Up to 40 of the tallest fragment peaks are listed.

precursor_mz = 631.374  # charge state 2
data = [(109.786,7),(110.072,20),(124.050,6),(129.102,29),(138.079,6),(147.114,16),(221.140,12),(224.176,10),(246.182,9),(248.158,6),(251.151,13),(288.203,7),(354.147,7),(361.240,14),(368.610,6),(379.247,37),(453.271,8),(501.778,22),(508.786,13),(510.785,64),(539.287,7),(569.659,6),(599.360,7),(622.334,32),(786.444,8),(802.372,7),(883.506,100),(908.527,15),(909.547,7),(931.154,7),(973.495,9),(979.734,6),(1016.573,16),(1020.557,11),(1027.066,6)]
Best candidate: KLHPNVQAQVK
Match confidence: near certain
Theoretical neutral mass: 1260.7303 Da
Intensity explained: 65%
Protein match: Large ribosomal subunit protein bL9 (rplI, A0A1M6D412)
Precursor neutral mass: 1260.733 Da
Specificity: one end was not made by the enzyme
What each peak is:
110.07 → imm H
129.10 → y1-H2O+
147.11 → y1+
224.18 → b2-H2O+
246.18 → y2+
251.15 → LH internal
361.24 → b3-H2O+
379.25 → b3+
508.79 → b9++
510.79 → y9++
786.44 → y7+
883.51 → y8+
1016.57 → b9+
1020.56 → y9+

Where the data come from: The sample was prepared from Desulfofundulus sp. TPOSR. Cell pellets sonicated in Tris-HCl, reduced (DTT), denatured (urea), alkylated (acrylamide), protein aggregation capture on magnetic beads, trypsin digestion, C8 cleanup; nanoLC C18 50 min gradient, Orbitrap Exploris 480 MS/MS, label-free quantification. Recorded for this sample: strain: TPOSR (DSM 110707); genome: GCF_011393055.1; material: cells; treatment: lactate (20 mM) as electron donor; time: mid-exponential phase. The protein sample was treated with trypsin for digestion. These are HCD spectra acquired on Orbitrap Exploris 480.